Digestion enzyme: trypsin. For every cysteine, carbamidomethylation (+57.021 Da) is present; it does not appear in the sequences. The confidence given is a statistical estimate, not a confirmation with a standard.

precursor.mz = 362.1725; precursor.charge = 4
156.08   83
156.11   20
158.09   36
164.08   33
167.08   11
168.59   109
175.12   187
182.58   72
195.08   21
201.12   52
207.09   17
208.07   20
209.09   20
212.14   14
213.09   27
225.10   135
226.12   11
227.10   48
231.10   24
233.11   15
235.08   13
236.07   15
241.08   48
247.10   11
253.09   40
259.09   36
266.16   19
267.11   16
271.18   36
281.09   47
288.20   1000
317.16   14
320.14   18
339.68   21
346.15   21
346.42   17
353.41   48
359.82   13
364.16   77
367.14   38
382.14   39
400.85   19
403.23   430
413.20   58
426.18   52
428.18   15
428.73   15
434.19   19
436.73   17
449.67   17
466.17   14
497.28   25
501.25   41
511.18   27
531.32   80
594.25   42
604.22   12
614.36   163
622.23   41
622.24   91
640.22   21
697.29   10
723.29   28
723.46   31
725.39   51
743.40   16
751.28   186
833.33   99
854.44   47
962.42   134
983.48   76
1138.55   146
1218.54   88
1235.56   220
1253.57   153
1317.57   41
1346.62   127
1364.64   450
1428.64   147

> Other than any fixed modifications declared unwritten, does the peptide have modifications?
Affirmative: deamidation on N2 and oxidation on M7.

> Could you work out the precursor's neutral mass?
The neutral mass is 1444.661 Da, from (m/z − 1.00728) × 4.

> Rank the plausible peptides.
KN(deam)HEEEM(ox)KDLR
Estimated confidence: probable
Lower-ranked matches: n/a

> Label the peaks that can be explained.
y1-NH3	158.09
y1	175.12
b3-NH3 2+	182.58
internal N(deam)H-CO	225.10
b2-H2O	226.12
b2-NH3	227.10
internal EE-CO	231.10
internal EE-H2O	241.08
b4-NH3 2+	247.10
internal N(deam)H	253.09
internal EE	259.09
y4 2+	266.16
internal HE	267.11
y2-NH3	271.18
y2	288.20
b5 2+	320.14
y5 2+	339.68
b3-NH3	364.16
internal N(deam)HE	382.14
y3	403.23
b7-NH3 2+	449.67
internal N(deam)HEE	511.18
y4	531.32
y5-CH4SO	614.36
b5-NH3	622.24
y6-CH4SO	743.40
b6-NH3	751.28
y9-CH4SO	1138.55
y10-CH4SO	1253.57
y10	1317.57

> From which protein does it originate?
Keratin, type I cytoskeletal 10 (KRT10, P13645), residues 285 to 295.

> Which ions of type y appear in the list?
y1, y2, y3, y4, y5 and y10.

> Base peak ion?
The peak at m/z 288.20 is y2: the last 2 residues (LR), charge 1+.